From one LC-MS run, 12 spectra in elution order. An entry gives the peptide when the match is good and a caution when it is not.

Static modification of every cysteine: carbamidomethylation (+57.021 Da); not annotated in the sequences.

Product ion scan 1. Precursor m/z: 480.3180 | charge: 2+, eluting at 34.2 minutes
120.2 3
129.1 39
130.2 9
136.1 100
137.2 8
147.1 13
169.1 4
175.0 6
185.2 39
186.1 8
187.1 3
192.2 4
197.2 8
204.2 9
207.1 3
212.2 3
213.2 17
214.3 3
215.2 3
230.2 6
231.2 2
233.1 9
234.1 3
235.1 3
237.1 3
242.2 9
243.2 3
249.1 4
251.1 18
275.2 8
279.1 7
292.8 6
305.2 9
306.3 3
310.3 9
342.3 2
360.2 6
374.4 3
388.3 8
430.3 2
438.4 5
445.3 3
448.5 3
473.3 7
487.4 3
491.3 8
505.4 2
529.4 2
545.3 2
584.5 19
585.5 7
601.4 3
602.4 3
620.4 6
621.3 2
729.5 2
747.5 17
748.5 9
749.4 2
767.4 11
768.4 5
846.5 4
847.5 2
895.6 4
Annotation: y1 +K (147.1), y2 +K (275.2), y3 +L (388.3), y4 +V (487.4), y5 +P (584.5), y6 +Y (747.5), y7 +V (846.5), b2 +LV (213.2), b4 +YP (473.3), y1-H2O (129.1), y6-H2O (729.5), a2 (185.2), a4 (445.3), imm Y (136.1), y5 M+1 (585.5), y6 M+1 (748.5), y7 M+1 (847.5)
Interpretation: LVYPVLKK 0.99
Modified residues: none
Order not shown by the fragments: none

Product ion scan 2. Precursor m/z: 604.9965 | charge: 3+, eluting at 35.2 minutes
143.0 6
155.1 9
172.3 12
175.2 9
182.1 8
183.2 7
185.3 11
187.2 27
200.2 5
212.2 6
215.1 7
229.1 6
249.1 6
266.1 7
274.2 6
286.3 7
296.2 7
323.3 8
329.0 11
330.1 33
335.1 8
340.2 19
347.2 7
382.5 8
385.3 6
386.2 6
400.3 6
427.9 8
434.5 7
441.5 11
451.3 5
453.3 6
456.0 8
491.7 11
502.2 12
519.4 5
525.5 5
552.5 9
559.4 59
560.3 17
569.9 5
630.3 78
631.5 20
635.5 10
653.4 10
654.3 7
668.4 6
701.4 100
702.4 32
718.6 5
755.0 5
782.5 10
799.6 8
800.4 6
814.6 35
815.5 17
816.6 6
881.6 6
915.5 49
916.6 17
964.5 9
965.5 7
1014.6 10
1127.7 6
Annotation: y1 +R (175.2), y2 +V (274.2), y4 +NN (502.2), y5 +G (559.4), y6 +A (630.3), y7 +A (701.4), y8 +I (814.6), y9 +T (915.5), y10 +V (1014.6), y11 +L (1127.7), b2 +QA (200.2), b3 +M(ox) (347.2), b7 (799.6), b7^2+ (400.3), b2-H2O (182.1), b3-NH3 (330.1), b6-H2O (668.4), b7-NH3 (782.5), y5 M+1 (560.3), y6 M+1 (631.5), y7 M+1 (702.4), y8 M+1 (815.5), y9 M+1 (916.6)
Interpretation: QAM(ox)PNKLVTIAAGNNVR 0.99
Modified residues: oxidation on M3
Order not shown by the fragments: Q1-A2, P4-K6

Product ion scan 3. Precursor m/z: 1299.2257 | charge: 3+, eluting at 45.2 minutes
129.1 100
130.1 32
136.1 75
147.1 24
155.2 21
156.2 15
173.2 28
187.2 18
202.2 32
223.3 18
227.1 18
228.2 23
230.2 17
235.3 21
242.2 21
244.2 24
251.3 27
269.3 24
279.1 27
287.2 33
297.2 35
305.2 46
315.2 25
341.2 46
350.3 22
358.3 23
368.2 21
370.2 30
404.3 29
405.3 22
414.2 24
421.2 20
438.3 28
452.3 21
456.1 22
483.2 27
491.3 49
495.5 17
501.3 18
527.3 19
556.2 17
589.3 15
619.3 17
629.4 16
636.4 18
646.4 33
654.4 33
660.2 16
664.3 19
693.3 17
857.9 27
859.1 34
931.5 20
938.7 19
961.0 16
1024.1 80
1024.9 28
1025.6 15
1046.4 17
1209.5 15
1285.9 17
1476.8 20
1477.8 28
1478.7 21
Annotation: y1 +K (147.1), y3 +GT (305.2), y4 +V (404.3), y5 +S (491.3), y6 +Y (654.4), y8 +NY (931.5), y9 +D (1046.4), y10 +Y (1209.5), b3 +GGS (202.2), b4 +I (315.2), b6 +AD (501.3), b7 +Y (664.3), y1-H2O (129.1), y2-H2O (230.2), b4-H2O (297.2), b6-H2O (483.2), b7-H2O (646.4), a5 (358.3), y3-H2O or a4 (287.2), b5-H2O or b8^2+ (368.2), y6-H2O or a7 (636.4), imm Y (136.1)
Interpretation: GGSIADYAFNDSDPEKMTAYDKYM(ox)YDNYYSVGTK 0.60; alternatively GGSIADYAFNDSDPEKM(ox)TAYDKYMYDNYYSVGTK 0.30

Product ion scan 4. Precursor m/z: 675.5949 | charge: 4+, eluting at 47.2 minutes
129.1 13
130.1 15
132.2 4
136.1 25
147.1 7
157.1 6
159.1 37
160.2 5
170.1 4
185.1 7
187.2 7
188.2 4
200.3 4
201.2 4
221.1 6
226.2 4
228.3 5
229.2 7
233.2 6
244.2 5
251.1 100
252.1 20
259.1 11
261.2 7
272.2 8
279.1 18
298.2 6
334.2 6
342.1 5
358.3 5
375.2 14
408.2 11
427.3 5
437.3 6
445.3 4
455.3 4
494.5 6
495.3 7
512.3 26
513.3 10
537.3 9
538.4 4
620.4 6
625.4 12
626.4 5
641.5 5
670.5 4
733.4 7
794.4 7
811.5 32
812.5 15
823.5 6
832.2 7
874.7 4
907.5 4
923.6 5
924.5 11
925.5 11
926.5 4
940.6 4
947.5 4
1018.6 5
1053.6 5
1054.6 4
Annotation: y1 +K (147.1), y2 +N (261.2), y3 +N (375.2), y4 +H (512.3), y5 +I (625.4), y6 +W (811.5), y7 +I (924.5), b2 +DY (279.1), b3 +E (408.2), b4 +E (537.3), y1-H2O (129.1), y1-NH3 (130.1), y2-NH3 (244.2), y3-NH3 (358.3), y4-NH3 (495.3), y6-NH3 (794.4), y7-NH3 (907.5), a2 (251.1), imm Y (136.1), imm W (159.1), y4 M+1 (513.3), y5 M+1 (626.4), y6 M+1 (812.5)
Interpretation: DYEEWLDKNKLNNLIWIHNNK 0.99
Modified residues: none
Order not shown by the fragments: D1-Y2, W5-L14

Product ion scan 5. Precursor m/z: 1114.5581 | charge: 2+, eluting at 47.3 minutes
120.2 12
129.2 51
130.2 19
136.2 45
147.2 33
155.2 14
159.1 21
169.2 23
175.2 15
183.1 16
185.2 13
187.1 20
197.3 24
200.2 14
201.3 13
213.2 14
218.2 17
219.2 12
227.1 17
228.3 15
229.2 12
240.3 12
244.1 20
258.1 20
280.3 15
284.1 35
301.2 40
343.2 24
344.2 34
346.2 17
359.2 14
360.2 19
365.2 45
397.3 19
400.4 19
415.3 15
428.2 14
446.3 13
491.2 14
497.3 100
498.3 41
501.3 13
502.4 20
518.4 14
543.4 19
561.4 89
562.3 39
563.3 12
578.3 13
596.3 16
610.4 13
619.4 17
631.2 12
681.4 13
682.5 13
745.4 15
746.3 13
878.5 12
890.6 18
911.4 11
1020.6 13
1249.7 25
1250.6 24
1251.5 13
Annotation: y1 +K (147.2), y2 +A (218.2), y3 +M(ox) (365.2), y5 +PV (561.4), y7 +AI (745.4), b2 +SA (159.1), b3 +V (258.1), b5 +QD (501.3), b8 +FKN (890.6), y1-H2O (129.2), y2-H2O (200.2), y4-H2O (446.3), b6-NH3 (631.2), imm Y (136.2), y5 M+1 (562.3)
Interpretation: SAVQDFKNEMGYIAIPVM(ox)AK 0.90
Modified residues: oxidation on M18
Order not shown by the fragments: S1-A2, Q4-D5, F6-N8, E9-I13, A14-I15, P16-V17

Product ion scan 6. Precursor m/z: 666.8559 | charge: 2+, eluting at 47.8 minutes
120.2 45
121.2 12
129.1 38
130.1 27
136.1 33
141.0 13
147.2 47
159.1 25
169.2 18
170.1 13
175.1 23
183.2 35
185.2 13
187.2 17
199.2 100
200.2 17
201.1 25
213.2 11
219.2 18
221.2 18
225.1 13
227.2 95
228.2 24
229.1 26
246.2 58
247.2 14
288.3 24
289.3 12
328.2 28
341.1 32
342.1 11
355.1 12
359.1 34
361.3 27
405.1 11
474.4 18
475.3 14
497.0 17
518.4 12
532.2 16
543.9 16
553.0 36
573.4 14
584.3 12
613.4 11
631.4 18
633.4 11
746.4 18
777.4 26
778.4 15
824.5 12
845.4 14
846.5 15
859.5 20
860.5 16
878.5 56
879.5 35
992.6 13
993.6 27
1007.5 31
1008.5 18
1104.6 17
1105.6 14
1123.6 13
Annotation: y1 +K (147.2), y2 +V (246.2), y3 +D (361.3), y4 +L (474.4), y5 +V (573.4), y7 +GF (777.4), y8 +T (878.5), y9 +E (1007.5), y10 +P (1104.6), y10^2+ (553.0), b2 +ID (229.1), b6 (613.4), b8 +FV (859.5), y1-H2O (129.1), a2 (201.1), imm F (120.2), y7 M+1 (778.4), y8 M+1 (879.5), y9 M+1 (1008.5), y10 M+1 (1105.6)
Interpretation: IDPETGFVLDVK 0.99
Modified residues: none
Order not shown by the fragments: I1-D2

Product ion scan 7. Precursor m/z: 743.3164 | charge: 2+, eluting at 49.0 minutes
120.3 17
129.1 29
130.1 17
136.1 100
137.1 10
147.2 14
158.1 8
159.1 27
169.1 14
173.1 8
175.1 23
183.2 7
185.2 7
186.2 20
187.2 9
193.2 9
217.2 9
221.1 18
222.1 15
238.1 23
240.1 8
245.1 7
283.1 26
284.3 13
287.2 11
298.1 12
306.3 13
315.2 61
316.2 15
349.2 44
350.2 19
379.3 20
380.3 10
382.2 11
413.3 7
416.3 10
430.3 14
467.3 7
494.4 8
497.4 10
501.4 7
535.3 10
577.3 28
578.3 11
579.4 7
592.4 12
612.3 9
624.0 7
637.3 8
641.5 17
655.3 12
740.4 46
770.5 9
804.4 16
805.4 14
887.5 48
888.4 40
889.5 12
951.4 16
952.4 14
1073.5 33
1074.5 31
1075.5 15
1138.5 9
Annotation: y1 +R (175.1), y3 +GM(ox) (379.3), y6 +YFD (804.4), y7 +F (951.4), b2 +YG (221.1), b3 +Q (349.2), b4 +W (535.3), y1-NH3 (158.1), y7-H2O^2+ (467.3), a2 (193.2), imm W (159.1)
Interpretation: YGQWFYFDGM(ox)R 0.99
Modified residues: oxidation on M10
Order not shown by the fragments: Y1-G2, Y6-D8, G9-M10

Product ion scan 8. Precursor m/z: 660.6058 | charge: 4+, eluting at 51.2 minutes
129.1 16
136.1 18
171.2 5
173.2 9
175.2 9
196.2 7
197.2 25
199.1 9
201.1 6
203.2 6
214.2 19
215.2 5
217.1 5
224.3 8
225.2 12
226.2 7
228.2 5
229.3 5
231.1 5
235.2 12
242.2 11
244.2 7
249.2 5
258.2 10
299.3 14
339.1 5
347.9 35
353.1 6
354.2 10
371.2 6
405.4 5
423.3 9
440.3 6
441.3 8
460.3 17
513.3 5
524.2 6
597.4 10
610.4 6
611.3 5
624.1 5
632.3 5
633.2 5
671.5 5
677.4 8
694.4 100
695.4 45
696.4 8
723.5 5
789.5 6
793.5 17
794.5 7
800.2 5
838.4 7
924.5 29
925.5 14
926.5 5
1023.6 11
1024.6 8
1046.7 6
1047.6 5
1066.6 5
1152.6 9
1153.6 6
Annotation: y1 +R (175.2), y3 +WV (460.3), y4 +H (597.4), y4^2+ (299.3), y5 +P (694.4), y5^2+ (347.9), y6 +V (793.5), y7 +M (924.5), y8 +V (1023.6), y9 +E (1152.6), b2 +QL (242.2), b3 +E (371.2), y5-NH3 (677.4), b2-NH3 (225.2), b3-NH3 (354.2), b4-H2O (440.3), b4-NH3 (441.3), b6-H2O (610.4), b7-H2O (723.5), b8-H2O (838.4), b10-NH3 (1066.6), a2 (214.2), imm Y (136.1), y5 M+1 (695.4), y6 M+1 (794.5), y7 M+1 (925.5), y8 M+1 (1024.6), y9 M+1 (1153.6)
Interpretation: QLESLGLDKVYLQEVMVPHWVR 0.99
Modified residues: none
Order not shown by the fragments: Q1-L2, S4-Q13, W20-V21

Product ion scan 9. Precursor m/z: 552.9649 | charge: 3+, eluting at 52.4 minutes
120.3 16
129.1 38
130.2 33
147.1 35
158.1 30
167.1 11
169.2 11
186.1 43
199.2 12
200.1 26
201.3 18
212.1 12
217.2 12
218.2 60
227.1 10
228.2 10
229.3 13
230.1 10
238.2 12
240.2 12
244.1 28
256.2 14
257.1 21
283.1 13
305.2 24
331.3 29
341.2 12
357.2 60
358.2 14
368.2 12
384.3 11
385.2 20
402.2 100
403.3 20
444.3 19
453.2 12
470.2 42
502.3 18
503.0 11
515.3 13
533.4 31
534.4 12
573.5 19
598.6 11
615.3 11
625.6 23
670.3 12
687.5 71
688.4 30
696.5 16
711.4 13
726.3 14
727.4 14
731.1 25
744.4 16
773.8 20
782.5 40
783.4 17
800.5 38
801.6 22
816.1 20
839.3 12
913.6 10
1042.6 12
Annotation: y1 +K (147.1), y2 +A (218.2), y3 +I (331.3), y4 +L (444.3), y5 +E (573.5), y6 +N (687.5), y7 +L (800.5), y8 +L (913.6), y9 +E (1042.6), b2 +NA (186.1), b3 +A (257.1), b4 +Q (385.2), b6 +TE (615.3), b7 +E (744.4), y1-H2O (129.1), y2-H2O (200.1), b4-NH3 (368.2), b7-H2O (726.3), b13-H2O^2+ (711.4), a2 (158.1), a4 (357.2), y6 M+1 (688.4), y7 M+1 (801.6)
Interpretation: NAAQTEELLNELIAK 0.99
Modified residues: none
Order not shown by the fragments: N1-A2, T5-E6

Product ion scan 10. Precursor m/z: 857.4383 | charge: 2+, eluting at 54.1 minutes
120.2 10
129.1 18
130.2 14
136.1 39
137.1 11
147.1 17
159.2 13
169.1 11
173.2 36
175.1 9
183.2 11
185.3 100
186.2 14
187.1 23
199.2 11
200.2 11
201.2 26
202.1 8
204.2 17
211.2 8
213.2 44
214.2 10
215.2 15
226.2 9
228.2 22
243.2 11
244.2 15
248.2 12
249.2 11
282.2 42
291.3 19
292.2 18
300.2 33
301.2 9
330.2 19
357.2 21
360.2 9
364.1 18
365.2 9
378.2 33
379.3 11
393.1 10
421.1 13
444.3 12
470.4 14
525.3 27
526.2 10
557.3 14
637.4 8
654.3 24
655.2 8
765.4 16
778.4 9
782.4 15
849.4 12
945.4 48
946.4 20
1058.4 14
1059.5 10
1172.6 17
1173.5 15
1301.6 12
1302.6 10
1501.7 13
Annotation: y1 +K (147.1), y2 +G (204.2), y3 +S (291.3), y4 +S (378.2), y5 +F (525.3), y6 +E (654.3), y7 +Q (782.4), y8 +Y (945.4), y10 +NI (1172.6), y11 +E (1301.6), y13 +SL (1501.7), b2 +VI (213.2), b3 +S (300.2), y1-H2O (129.1), y2-NH3 (187.1), y4-H2O (360.2), y6-NH3 (637.4), y7-NH3 (765.4), b3-H2O (282.2), a2 (185.3), imm F (120.2), imm Y (136.1), y4 M+1 (379.3), y5 M+1 (526.2), y6 M+1 (655.2), y8 M+1 (946.4), y10 M+1 (1173.5), y11 M+1 (1302.6)
Interpretation: VISLENIYQEFSSGK 0.99
Modified residues: none
Order not shown by the fragments: V1-I2, N6-I7

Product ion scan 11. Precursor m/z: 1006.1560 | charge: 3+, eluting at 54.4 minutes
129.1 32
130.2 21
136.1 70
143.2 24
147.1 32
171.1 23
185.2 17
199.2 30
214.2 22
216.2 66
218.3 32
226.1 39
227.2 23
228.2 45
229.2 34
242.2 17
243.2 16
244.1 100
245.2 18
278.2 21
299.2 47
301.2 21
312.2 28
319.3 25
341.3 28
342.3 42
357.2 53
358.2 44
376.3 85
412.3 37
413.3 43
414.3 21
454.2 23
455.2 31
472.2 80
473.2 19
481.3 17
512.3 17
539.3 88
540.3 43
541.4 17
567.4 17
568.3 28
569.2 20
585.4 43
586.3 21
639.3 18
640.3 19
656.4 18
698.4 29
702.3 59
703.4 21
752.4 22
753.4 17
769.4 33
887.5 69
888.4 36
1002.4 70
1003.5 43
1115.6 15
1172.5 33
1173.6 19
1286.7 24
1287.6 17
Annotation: y1 +K (147.1), y2 +A (218.3), y3 +T (319.3), y4 +G (376.3), y5 +Y (539.3), y6 +Y (702.3), y8 +GQ (887.5), y9 +D (1002.4), y10 +L (1115.6), y11 +G (1172.5), y12 +N (1286.7), b2 +NE (244.1), b3 +L (357.2), b4 +D (472.2), b5 +L (585.4), b6 +L (698.4), b7 +A (769.4), y1-H2O (129.1), y3-H2O (301.2), b2-H2O (226.1), b4-H2O (454.2), b4-NH3 (455.2), b5-H2O (567.4), b5-NH3 (568.3), b7-NH3 (752.4), a2 (216.2), imm Y (136.1), b4 M+1 (473.2), b5 M+1 (586.3), y6 M+1 (703.4), y8 M+1 (888.4), y9 M+1 (1003.5), y11 M+1 (1173.6), y12 M+1 (1287.6)
Interpretation: NELDLLAVQLYNTGGENGLDGQYYGTAK 0.99
Modified residues: none
Order not shown by the fragments: N1-E2, V8-E16, G21-Q22

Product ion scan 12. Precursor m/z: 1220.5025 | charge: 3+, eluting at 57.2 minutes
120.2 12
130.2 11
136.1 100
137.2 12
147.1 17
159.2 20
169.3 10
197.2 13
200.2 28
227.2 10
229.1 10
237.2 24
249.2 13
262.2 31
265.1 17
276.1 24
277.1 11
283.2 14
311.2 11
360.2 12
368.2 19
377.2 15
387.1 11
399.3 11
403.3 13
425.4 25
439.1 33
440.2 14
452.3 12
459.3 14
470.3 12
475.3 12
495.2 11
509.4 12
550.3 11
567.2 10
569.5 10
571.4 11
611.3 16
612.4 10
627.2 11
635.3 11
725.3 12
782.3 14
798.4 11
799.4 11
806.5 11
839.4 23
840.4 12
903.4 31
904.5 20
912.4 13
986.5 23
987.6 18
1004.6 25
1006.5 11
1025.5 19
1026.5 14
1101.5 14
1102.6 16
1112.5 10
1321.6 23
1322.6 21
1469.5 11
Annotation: y1 +K (147.1), y2 +D (262.2), y3 +Y (425.4), y4 +W (611.3), y5 +N (725.3), y6 +G (782.3), y7 +G (839.4), y8 +F (986.5), y9 +D (1101.5), y11 +GY (1321.6), b2 +AQ (200.2), b5 +YGM(ox) (567.2), b8 +TED (912.4), b9 +I (1025.5), b10 +S (1112.5), b4-NH3 (403.3), b5-NH3 (550.3), imm F (120.2), imm Y (136.1), imm W (159.2), y7 M+1 (840.4), y8 M+1 (987.6), b9 M+1 (1026.5), y11 M+1 (1322.6)
Interpretation: AQYGM(ox)TEDISTYCDYITYFGYDFGGNWYDK 0.99
Modified residues: oxidation on M5
Order not shown by the fragments: A1-Q2, Y3-M5, T6-D8, T11-F19, G20-Y21

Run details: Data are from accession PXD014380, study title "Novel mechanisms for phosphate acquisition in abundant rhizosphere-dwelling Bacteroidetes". Biological source: Flavobacterium sp. 316. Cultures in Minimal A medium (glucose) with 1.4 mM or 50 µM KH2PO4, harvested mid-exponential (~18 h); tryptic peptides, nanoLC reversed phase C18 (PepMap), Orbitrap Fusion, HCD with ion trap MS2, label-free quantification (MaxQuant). The sample: strain: DSM2064 (UW101); treatment: phosphate replete; dose: 1.4 mM KH2PO4; medium: Minimal A medium with glucose. Digestion was done with trypsin. Measurements were performed with Orbitrap Fusion ETD as the instrument. Fragment masses are of low resolution, good to about 0.5 m/z.